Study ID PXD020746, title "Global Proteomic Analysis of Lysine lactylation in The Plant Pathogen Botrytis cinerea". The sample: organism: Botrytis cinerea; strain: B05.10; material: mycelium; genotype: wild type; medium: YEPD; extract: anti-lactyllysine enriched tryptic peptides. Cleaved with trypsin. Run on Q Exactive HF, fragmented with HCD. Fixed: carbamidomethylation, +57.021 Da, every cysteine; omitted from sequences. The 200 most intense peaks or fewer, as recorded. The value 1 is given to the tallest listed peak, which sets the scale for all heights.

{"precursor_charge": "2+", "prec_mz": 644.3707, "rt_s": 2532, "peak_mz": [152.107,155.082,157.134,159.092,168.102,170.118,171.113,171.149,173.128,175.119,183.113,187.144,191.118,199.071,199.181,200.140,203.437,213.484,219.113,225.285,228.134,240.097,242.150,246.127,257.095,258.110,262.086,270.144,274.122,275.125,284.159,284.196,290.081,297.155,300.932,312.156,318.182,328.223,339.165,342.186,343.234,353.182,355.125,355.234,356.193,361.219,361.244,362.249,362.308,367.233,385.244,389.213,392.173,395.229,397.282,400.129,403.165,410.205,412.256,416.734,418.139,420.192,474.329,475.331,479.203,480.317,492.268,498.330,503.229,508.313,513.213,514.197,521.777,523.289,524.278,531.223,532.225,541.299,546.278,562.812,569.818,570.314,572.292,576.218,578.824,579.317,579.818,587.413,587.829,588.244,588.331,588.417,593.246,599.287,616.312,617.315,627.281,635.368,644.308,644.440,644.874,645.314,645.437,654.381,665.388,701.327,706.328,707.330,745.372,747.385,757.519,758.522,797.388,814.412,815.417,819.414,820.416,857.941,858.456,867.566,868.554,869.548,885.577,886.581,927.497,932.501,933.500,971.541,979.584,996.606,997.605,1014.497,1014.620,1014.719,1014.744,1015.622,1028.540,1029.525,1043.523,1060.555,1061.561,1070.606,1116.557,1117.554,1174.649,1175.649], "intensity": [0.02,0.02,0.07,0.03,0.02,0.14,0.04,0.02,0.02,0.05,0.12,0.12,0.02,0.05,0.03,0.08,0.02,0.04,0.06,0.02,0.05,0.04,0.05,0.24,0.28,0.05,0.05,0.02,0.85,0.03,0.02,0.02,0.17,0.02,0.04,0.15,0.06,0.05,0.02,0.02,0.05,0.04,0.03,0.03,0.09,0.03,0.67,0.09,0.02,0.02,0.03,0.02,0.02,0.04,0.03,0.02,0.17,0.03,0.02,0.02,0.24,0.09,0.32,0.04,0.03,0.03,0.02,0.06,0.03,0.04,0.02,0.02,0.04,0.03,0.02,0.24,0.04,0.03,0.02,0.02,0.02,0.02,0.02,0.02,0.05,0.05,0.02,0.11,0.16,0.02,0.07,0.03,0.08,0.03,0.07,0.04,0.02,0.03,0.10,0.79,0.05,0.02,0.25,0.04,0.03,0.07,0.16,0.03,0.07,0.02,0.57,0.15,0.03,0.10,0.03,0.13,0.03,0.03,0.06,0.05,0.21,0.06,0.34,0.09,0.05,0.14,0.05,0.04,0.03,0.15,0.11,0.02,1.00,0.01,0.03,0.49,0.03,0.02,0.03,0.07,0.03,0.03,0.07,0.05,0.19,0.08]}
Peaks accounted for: y2+ at 361.244; y3+ at 474.329; y4+ at 587.413; y6+ at 757.519; y7+ at 885.577; y8+ at 1014.620; y9+ at 1174.649; y9++ at 587.829; b2+ at 274.122; b3+ at 403.165; b4+ at 531.223; b6+ at 701.327; b7+ at 814.412; b8+ at 927.497; y2-H2O+ at 343.234; y7-NH3+ at 868.554; y8-H2O+ at 996.606; y9-H2O++ at 578.824; y9-NH3++ at 579.317; b4-H2O+ at 513.213; b4-NH3+ at 514.197; b5-NH3+ at 627.281; b7-NH3+ at 797.388; a2+ at 246.127; a4+ at 503.229; p-H2O++ at 635.368; internal-LG at 171.113; internal-EQ-H2O at 240.097; internal-QL at 242.150; internal-EQ at 258.110; internal-CE-CO at 262.086; internal-LGL at 284.196; internal-CE at 290.081; internal-LGLI at 397.282; internal-CEQ-H2O at 400.129; internal-QLGL at 412.256; internal-CEQ at 418.139; b2+ M+1 at 275.125; y2+ M+1 at 362.249; y3+ M+1 at 475.331; b4+ M+1 at 532.225; y9-NH3++ M+1 at 579.818; y9++ M+1 at 588.331; y6+ M+1 at 758.522; b7+ M+1 at 815.417; y7+ M+1 at 886.581; y8-H2O+ M+1 at 997.605; y8+ M+1 at 1015.622; y9+ M+1 at 1175.649
Best candidate: LCEQLGLIKK(hib) [0.80]; alternatively LCEQLGLIK(hib)K [0.05]
Precursor neutral mass: 1286.727 Da